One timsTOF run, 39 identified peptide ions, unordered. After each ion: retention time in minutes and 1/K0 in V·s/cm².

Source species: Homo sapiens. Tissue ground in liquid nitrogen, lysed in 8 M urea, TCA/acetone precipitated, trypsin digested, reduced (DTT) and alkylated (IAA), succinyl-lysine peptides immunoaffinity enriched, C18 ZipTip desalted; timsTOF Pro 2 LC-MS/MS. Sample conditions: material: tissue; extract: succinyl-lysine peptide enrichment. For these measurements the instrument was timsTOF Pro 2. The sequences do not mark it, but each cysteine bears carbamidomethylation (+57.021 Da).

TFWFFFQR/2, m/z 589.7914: 58.9 min, 1/K0 0.917
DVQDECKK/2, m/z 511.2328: 6.7 min, 1/K0 0.835
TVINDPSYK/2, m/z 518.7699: 14.7 min, 1/K0 0.863
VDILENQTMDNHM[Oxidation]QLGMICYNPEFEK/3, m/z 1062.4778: 47.8 min, 1/K0 1.072
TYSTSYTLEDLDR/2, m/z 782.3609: 35.1 min, 1/K0 1.035
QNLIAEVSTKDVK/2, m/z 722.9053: 26.5 min, 1/K0 1.054
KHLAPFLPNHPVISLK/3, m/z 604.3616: 33.4 min, 1/K0 0.897
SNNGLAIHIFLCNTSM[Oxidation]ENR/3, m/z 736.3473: 43.1 min, 1/K0 0.962
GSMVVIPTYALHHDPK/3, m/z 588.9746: 32.5 min, 1/K0 0.881
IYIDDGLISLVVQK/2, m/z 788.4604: 57.2 min, 1/K0 1.095
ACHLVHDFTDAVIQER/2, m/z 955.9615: 32.8 min, 1/K0 1.150
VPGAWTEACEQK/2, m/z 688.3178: 20.3 min, 1/K0 0.990
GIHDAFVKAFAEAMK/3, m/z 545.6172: 45.0 min, 1/K0 0.897
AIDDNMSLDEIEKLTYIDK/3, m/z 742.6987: 52.6 min, 1/K0 0.947
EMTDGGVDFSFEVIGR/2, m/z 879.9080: 52.1 min, 1/K0 1.123
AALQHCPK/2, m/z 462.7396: 6.2 min, 1/K0 0.835
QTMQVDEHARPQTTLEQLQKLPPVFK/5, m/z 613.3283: 41.9 min, 1/K0 0.981
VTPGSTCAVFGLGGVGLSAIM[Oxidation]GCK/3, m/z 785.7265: 53.6 min, 1/K0 1.090
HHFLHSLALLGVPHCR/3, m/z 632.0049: 29.0 min, 1/K0 0.936
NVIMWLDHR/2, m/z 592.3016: 38.2 min, 1/K0 0.918
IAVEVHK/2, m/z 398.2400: 7.2 min, 1/K0 0.795
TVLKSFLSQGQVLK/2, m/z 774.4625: 38.0 min, 1/K0 1.118
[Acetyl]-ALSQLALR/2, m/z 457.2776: 28.8 min, 1/K0 0.818
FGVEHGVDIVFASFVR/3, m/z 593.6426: 54.6 min, 1/K0 0.881
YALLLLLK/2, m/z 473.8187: 55.3 min, 1/K0 0.856
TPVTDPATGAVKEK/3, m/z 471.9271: 11.6 min, 1/K0 0.838
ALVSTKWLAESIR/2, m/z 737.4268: 41.9 min, 1/K0 1.102
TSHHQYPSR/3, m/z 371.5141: 6.0 min, 1/K0 0.744
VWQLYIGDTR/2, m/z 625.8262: 43.8 min, 1/K0 0.955
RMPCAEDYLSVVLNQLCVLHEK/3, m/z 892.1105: 59.3 min, 1/K0 1.116
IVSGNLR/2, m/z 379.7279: 10.2 min, 1/K0 0.762
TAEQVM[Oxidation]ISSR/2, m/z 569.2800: 11.8 min, 1/K0 0.869
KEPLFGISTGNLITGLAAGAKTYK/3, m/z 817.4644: 50.5 min, 1/K0 1.077
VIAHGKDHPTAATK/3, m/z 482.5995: 6.1 min, 1/K0 0.836
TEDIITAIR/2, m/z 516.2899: 33.3 min, 1/K0 0.864
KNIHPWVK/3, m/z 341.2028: 8.7 min, 1/K0 0.742
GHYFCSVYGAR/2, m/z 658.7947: 19.2 min, 1/K0 0.962
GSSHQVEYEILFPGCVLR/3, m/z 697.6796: 49.7 min, 1/K0 0.884
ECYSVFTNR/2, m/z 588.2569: 24.6 min, 1/K0 0.908